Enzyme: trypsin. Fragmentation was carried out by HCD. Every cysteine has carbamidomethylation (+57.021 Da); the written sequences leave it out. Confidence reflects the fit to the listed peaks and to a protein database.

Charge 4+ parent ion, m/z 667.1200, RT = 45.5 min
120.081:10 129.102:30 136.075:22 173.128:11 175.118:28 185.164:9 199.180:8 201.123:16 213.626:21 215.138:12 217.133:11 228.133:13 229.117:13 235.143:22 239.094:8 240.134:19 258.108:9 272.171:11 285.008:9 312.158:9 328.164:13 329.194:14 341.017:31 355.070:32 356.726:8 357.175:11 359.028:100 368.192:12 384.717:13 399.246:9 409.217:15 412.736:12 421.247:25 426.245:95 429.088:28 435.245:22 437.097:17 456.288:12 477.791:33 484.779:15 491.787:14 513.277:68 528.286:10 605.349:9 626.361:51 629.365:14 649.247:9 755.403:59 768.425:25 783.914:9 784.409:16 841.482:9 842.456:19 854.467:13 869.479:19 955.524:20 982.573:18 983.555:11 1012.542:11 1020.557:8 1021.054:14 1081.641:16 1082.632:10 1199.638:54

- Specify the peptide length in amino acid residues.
  Length: 23 residues.

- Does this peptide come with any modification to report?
  No, none to report.

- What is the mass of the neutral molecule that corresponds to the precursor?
  Mass (neutral) 2664.451 Da, computed as (m/z − 1.00728) × 4.

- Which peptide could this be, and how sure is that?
  NRKEVELIVQEKPFTVEISPGPR, almost certain

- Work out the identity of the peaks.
  175.118 = y1 +R; 272.171 = y2 +P; 329.194 = y3 +G; 426.245 = y4 +P; 213.626 = y4++; 513.277 = y5 +S; 626.361 = y6 +I; 755.403 = y7 +E; 854.467 = y8 +V; 955.524 = y9 +T; 1199.638 = y11 +PF; 842.456 = y15++; 399.246 = b3 +NRK; 528.286 = b4 +E; 869.479 = b7 +VEL; 435.245 = b7++; 982.573 = b8 +I; 491.787 = b8++; 1081.641 = b9 +V; 605.349 = b10++ +Q; 1020.557 = b17++; 409.217 = y4-NH3; 783.914 = y14-H2O++; 784.409 = y14-NH3++; 841.482 = a7; 173.128 = internal-TV-CO; 201.123 = internal-TV; 228.133 = internal-VQ; 229.117 = internal-EV; 258.108 = internal-QE; 357.175 = internal-VQE; 120.081 = Imm-F; 1021.054 = b17++ M+1